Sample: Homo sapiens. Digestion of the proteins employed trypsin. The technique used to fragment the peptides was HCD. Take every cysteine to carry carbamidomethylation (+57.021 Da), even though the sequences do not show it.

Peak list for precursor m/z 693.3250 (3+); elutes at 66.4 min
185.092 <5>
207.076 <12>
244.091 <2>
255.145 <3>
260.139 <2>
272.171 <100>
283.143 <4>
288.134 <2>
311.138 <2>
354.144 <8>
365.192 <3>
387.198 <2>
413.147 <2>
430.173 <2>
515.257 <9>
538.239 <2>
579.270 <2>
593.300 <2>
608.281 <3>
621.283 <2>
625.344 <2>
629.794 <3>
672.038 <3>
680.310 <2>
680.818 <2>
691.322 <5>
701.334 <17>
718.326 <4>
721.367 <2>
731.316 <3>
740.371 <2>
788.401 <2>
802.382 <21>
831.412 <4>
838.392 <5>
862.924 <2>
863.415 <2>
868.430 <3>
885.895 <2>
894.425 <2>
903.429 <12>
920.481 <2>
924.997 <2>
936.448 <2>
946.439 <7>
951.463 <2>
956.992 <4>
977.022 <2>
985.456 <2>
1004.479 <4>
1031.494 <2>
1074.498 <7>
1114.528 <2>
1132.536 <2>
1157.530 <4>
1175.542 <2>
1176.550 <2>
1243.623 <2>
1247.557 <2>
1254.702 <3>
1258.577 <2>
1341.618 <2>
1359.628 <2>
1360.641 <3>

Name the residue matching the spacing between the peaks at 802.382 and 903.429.
A residue mass of 101.048, that of threonine (T), matches the observed gap of 101.047.

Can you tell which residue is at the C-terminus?
Arginine (R).

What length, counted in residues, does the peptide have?
Residues: 16.

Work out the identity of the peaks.
207.076 [b1+], 244.091 [int DQ], 255.145 [y2-NH3+], 260.139 [int TW-CO], 272.171 [y2+], 288.134 [int TW], 354.144 [b2+], 365.192 [int LNH], 387.198 [y3+], 430.173 [int WQD], 515.257 [y4+], 579.270 [b9-H2O++], 629.794 [b10-H2O++], 701.334 [y5+], 718.326 [b5+], 802.382 [y6+], 831.412 [b6+], 862.924 [y14++], 903.429 [y7+], 936.448 [y15++], 946.439 [b7+], 1004.479 [y8+], 1074.498 [b8+], 1114.528 [y9-H2O+], 1132.536 [y9+], 1157.530 [b9-H2O+], 1175.542 [b9+], 1176.550 [b9+ 13C], 1247.557 [y10+], 1258.577 [b10-H2O+], 1359.628 [b11-H2O+], 1360.641 [y11+]

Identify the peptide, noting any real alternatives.
1. [+43.0058]-YFLNHIDQTTTWQDPR	99%

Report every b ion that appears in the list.
b1, b2, b5, b6, b7, b8 and b9.

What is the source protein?
Transcriptional coactivator YAP1 (YAP1, P46937), residues 188 to 203.

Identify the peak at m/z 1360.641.
The ion y11+ gives the peak at m/z 1360.641; it corresponds to the last 11 residues (IDQTTTWQDPR), charge 1+.

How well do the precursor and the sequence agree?
The computed m/z is 693.3291; the error is therefore -5.9 ppm.